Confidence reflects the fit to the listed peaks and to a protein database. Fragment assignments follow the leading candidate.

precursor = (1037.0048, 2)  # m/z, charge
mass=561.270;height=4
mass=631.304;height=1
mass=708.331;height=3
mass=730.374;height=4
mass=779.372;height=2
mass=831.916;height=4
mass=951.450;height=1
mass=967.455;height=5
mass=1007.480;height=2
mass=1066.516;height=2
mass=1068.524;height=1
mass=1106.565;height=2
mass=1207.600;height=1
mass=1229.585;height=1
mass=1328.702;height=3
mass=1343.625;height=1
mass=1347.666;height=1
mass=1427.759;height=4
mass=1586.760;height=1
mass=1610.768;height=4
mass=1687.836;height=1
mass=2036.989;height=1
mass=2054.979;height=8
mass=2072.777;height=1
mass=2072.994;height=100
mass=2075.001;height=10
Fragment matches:
561.270: y5
708.331: y6 +F
779.372: y7 +A
967.455: y9 +TS
1066.516: y10 +V
1229.585: y11 +Y
1343.625: y12 +N
1586.760: y15 +SGV
631.304: b8
730.374: b9 +V
1007.480: b11 +NY
1106.565: b12 +V
1207.600: b13 +T
1347.666: b15-H2O
2072.994: precursor
Assignment: ATGAVSSGVNYVTSAFQGDNK
Probability: 0.99
Also possible: none
Modifications: none
Elemental formula: C88H137N25O33
Theoretical neutral mass: 2071.9811 Da
Bonds covered: 10 of 20
Order not fixed by the main ion series: A1-S6, S7-G8, Q17-K21

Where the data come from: The sample derives from Phytophthora nicotianae. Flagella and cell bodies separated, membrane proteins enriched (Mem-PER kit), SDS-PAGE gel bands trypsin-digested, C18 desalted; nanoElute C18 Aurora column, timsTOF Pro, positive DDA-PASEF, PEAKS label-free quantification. Recorded for this sample: material: zoospore flagella membrane fraction; time: zoospore stage; medium: V8 liquid medium, then 2% water agar for 7 days, zoospores released in water; extract: membrane-enriched (Mem-PER), SDS-PAGE gel band in-gel tryptic digest. Peptides were produced with trypsin as the protease. The instrument used was timsTOF Pro.